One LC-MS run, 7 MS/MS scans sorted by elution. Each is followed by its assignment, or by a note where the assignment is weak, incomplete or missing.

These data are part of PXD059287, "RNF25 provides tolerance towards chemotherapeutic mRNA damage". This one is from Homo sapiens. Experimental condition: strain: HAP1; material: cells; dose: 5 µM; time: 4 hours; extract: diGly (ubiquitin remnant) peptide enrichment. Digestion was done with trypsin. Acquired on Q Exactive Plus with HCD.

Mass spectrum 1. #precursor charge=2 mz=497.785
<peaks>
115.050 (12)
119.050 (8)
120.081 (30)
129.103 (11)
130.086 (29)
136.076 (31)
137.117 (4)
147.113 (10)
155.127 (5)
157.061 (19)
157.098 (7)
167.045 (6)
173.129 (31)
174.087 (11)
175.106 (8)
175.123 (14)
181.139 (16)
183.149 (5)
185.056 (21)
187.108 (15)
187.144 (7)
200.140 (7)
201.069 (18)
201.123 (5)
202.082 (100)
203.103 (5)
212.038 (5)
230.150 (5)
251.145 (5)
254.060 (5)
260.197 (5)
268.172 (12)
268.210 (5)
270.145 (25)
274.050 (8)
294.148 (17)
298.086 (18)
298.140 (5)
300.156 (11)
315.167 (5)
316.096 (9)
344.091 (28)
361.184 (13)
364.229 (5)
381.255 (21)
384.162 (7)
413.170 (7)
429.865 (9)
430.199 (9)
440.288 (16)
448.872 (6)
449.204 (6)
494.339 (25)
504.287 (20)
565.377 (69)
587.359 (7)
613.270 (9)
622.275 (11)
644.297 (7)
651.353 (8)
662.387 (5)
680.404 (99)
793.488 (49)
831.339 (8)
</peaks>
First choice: SNIDALLSR(+6) [0.99]
Monoisotopic mass: 993.5550 Da
Protein: RNA-binding protein Raly (RALY, Q9UKM9)
Marked peaks:
| m/z | ion |
|---|---|
| 173.129 | internal-LS-CO |
| 174.087 | a2 |
| 181.139 | y1 |
| 185.056 | b2-NH3 |
| 201.123 | internal-LS |
| 202.082 | b2 |
| 251.145 | y2-NH3 |
| 268.172 | y2 |
| 298.140 | b3-NH3 |
| 300.156 | internal-IDA |
| 315.167 | b3 |
| 364.229 | y3-NH3 |
| 381.255 | y3 |
| 413.170 | b4-NH3 |
| 494.339 | y4 |
| 565.377 | y5 |
| 662.387 | y6-H2O |
| 680.404 | y6 |
| 793.488 | y7 |

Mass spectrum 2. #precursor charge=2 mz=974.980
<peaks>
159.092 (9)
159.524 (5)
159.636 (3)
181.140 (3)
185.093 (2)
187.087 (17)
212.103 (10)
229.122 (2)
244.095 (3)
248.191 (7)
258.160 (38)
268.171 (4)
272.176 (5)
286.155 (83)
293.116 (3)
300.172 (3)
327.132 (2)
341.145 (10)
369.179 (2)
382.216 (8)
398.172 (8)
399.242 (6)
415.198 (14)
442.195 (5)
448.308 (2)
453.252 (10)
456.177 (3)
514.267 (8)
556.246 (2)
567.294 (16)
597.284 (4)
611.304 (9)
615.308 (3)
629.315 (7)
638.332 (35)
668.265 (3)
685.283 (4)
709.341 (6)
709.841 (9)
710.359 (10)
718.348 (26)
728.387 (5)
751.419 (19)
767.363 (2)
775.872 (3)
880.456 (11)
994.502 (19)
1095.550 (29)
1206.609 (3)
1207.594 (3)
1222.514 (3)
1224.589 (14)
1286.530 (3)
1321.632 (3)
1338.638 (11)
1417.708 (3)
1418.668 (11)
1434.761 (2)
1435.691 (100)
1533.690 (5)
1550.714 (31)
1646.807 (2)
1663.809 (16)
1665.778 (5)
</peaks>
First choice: VWLDPNETNEIANANSR(+6) [0.99]
Monoisotopic mass: 1947.9382 Da
Protein: Large ribosomal subunit protein eL19 (RPL19, P84098)
Marked peaks:
| m/z | ion |
|---|---|
| 159.092 | Imm-W |
| 181.140 | y1 |
| 212.103 | internal-PN |
| 244.095 | internal-NE |
| 258.160 | a2 |
| 268.171 | y2 |
| 272.176 | internal-WL-CO |
| 286.155 | b2 |
| 300.172 | internal-WL |
| 327.132 | internal-DPN |
| 341.145 | internal-PNE |
| 382.216 | y3 |
| 399.242 | b3 |
| 415.198 | internal-WLD |
| 442.195 | internal-PNET |
| 453.252 | y4 |
| 514.267 | b4 |
| 567.294 | y5 |
| 638.332 | y6 |
| 685.283 | internal-PNETNE |
| 709.341 | y13-H2O++ |
| 709.841 | y13-NH3++ |
| 718.348 | y13++ |
| 751.419 | y7 |
| 880.456 | y8 |
| 994.502 | y9 |
| 1095.550 | y10 |
| 1224.589 | y11 |
| 1338.638 | y12 |
| 1418.668 | y13-NH3 |
| 1435.691 | y13 |
| 1533.690 | y14-NH3 |
| 1550.714 | y14 |
| 1663.809 | y15 |

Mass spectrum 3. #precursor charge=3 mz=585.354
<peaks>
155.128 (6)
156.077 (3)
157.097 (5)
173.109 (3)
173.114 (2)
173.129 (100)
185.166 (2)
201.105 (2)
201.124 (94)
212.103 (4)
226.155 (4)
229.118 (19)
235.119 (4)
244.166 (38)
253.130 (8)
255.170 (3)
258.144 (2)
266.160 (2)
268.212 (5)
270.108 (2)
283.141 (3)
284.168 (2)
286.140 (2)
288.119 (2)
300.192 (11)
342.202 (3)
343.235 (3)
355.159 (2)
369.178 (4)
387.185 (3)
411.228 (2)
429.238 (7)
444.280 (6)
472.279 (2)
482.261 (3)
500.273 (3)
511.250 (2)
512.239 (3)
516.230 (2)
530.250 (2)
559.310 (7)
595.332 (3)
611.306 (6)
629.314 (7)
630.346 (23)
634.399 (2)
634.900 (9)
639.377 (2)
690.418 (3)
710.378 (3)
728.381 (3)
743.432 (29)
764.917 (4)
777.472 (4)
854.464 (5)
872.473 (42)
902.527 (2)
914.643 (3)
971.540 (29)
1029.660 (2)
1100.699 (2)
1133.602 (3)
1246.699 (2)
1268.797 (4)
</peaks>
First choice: TVGVEPAADGK(+8)GVVVVIK(+8) [0.65]; anything else [0.35]
Marked peaks:
| m/z | ion |
|---|---|
| 155.128 | y1 |
| 157.097 | internal-VG |
| 173.129 | a2 |
| 201.124 | b2 |
| 229.118 | internal-VE |
| 258.144 | b3 |
| 268.212 | y2 |
| 286.140 | internal-GVE |
| 369.178 | internal-EPAA |
| 634.900 | y13++ |
| 690.418 | y14-H2O++ |
| 777.472 | y16++ |
| 914.643 | y9 |
| 1029.660 | y10 |
| 1100.699 | y11 |
| 1268.797 | y13 |

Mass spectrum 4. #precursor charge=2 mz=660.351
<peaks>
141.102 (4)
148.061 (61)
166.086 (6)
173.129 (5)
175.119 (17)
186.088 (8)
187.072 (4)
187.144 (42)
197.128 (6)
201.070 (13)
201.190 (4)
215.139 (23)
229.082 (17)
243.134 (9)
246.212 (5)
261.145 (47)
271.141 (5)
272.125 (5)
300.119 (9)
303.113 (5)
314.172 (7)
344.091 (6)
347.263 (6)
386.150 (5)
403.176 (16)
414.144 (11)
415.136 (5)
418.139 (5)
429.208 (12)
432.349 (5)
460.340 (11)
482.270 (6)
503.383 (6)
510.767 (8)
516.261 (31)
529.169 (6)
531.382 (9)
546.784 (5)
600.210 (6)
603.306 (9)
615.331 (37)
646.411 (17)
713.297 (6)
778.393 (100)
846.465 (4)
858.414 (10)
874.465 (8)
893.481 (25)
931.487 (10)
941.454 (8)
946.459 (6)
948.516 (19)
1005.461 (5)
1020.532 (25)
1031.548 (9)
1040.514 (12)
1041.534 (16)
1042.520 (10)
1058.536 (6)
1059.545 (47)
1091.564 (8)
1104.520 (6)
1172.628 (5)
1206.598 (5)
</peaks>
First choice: K[+4.0251]ITIADC[+125.0477]GQLE [0.90]
Protein: Peptidyl-prolyl cis-trans isomerase A (PPIA, P62937)
Marked peaks:
| m/z | ion |
|---|---|
| 148.061 | y1 |
| 243.134 | y2-H2O |
| 246.212 | b2 |
| 261.145 | y2 |
| 347.263 | b3 |
| 414.144 | internal-C[+125.0477]GQ |
| 432.349 | a4 |
| 460.340 | b4 |
| 503.383 | a5 |
| 529.169 | internal-DC[+125.0477]GQ |
| 531.382 | b5 |
| 646.411 | b6 |
| 846.465 | a7 |
| 874.465 | b7 |
| 931.487 | b8 |
| 1031.548 | a9 |
| 1041.534 | b9-H2O |
| 1042.520 | b9-NH3 |
| 1059.545 | b9 |
| 1172.628 | b10 |

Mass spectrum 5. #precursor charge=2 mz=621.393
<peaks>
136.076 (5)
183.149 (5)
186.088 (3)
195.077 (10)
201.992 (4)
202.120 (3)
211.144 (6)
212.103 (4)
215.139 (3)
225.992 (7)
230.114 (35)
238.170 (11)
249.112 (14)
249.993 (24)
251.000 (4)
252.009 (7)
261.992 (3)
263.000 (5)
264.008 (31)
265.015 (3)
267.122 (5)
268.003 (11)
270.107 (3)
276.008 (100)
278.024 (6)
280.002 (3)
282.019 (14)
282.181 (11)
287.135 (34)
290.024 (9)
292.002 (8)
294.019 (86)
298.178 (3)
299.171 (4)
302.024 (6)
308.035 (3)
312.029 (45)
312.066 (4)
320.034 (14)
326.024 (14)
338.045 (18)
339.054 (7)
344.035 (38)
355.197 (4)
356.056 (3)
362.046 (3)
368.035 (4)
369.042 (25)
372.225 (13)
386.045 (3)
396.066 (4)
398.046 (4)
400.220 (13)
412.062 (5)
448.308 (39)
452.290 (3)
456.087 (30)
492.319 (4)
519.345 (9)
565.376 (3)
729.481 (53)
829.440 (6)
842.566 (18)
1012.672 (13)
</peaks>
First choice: TQGIIPLAPISK(+4) [0.99]
Monoisotopic mass: 1240.7693 Da
Protein: Integrator complex subunit 13 (INTS13, Q9NVM9)
Marked peaks:
| m/z | ion |
|---|---|
| 202.120 | a2 |
| 212.103 | b2-H2O |
| 230.114 | b2 |
| 238.170 | y2 |
| 270.107 | b3-NH3 |
| 282.181 | internal-PLA |
| 287.135 | b3 |
| 298.178 | internal-PIS |
| 299.171 | internal-QGI |
| 372.225 | a4 |
| 400.220 | b4 |
| 448.308 | y4 |
| 492.319 | internal-PLAPI |
| 519.345 | y5 |
| 729.481 | y7 |
| 842.566 | y8 |
| 1012.672 | y10 |

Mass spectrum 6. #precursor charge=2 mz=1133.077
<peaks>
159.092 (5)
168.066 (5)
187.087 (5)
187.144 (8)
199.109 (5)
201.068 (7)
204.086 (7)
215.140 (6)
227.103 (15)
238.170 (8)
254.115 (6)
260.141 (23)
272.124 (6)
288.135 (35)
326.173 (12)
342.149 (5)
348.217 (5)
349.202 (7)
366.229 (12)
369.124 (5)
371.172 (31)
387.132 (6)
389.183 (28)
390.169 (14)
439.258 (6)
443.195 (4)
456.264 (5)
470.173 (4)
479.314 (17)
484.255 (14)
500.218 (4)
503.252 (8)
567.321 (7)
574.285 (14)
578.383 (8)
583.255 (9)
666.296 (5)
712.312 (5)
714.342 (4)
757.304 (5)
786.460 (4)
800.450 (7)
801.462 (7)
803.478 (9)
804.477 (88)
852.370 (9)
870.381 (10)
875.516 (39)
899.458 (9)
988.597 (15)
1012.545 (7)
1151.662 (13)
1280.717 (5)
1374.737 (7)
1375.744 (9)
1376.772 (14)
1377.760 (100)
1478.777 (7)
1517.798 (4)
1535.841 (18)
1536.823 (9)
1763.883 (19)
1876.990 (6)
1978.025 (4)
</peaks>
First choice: TWTLC[+125.0477]GTPEYLAPEVIQSK[+4.0251] [0.90]
Marked peaks:
| m/z | ion |
|---|---|
| 159.092 | Imm-W |
| 187.144 | internal-TL-CO |
| 199.109 | internal-TP |
| 215.140 | internal-TL |
| 227.103 | internal-PE |
| 238.170 | y2 |
| 260.141 | a2 |
| 288.135 | b2 |
| 326.173 | internal-PEV |
| 342.149 | internal-LC[+125.0477] |
| 348.217 | y3-H2O |
| 349.202 | y3-NH3 |
| 366.229 | y3 |
| 369.124 | internal-C[+125.0477]GT-H2O |
| 371.172 | b3-H2O |
| 387.132 | internal-C[+125.0477]GT |
| 389.183 | b3 |
| 390.169 | internal-PEY |
| 439.258 | internal-PEVI |
| 443.195 | internal-TLC[+125.0477] |
| 479.314 | y4 |
| 484.255 | b4-H2O |
| 500.218 | internal-TLC[+125.0477]G |
| 503.252 | internal-PEYL |
| 574.285 | internal-PEYLA |
| 578.383 | y5 |
| 712.312 | b5-H2O |
| 786.460 | y7-H2O |
| 804.477 | y7 |
| 870.381 | b7-H2O |
| 875.516 | y8 |
| 988.597 | y9 |
| 1151.662 | y10 |
| 1280.717 | y11 |
| 1377.760 | y12 |
| 1517.798 | y14-H2O |
| 1535.841 | y14 |
| 1763.883 | y15 |
| 1876.990 | y16 |
| 1978.025 | y17 |

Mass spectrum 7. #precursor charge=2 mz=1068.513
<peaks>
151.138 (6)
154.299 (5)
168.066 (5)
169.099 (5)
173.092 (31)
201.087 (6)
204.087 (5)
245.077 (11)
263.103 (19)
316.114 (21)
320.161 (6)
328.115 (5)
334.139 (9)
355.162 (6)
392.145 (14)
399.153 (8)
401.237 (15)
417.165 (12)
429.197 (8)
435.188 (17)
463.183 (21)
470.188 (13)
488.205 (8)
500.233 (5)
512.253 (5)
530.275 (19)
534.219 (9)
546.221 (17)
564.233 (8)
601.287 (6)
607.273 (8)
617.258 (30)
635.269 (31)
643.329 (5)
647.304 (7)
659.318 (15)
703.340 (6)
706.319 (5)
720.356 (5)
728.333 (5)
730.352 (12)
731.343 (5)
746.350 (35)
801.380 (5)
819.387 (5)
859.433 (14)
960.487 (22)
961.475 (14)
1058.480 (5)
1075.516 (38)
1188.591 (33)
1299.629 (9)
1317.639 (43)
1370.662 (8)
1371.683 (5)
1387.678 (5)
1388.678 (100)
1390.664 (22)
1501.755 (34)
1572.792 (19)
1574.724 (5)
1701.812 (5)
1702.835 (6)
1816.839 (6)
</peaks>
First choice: TAFDEAIAELDTLSEESYK(+4) [0.99]
Monoisotopic mass: 2135.0096 Da
Protein: 14-3-3 protein zeta/delta (YWHAZ, P63104)
Marked peaks:
| m/z | ion |
|---|---|
| 151.138 | y1 |
| 173.092 | b2 |
| 201.087 | internal-EA |
| 245.077 | internal-DE |
| 263.103 | internal-FD |
| 316.114 | internal-DEA |
| 320.161 | b3 |
| 334.139 | internal-AFD |
| 392.145 | internal-FDE |
| 401.237 | y3 |
| 429.197 | internal-DEAI |
| 435.188 | b4 |
| 463.183 | internal-AFDE |
| 530.275 | y4 |
| 546.221 | b5-H2O |
| 564.233 | b5 |
| 607.273 | a6 |
| 617.258 | b6-H2O |
| 635.269 | b6 |
| 659.318 | y5 |
| 728.333 | y6-H2O |
| 730.352 | b7-H2O |
| 746.350 | y6 |
| 801.380 | b8-H2O |
| 819.387 | b8 |
| 859.433 | y7 |
| 960.487 | y8 |
| 1058.480 | y9-NH3 |
| 1075.516 | y9 |
| 1188.591 | y10 |
| 1299.629 | y11-H2O |
| 1317.639 | y11 |
| 1370.662 | y12-H2O |
| 1388.678 | y12 |
| 1390.664 | b13 |
| 1501.755 | y13 |
| 1572.792 | y14 |
| 1816.839 | y16 |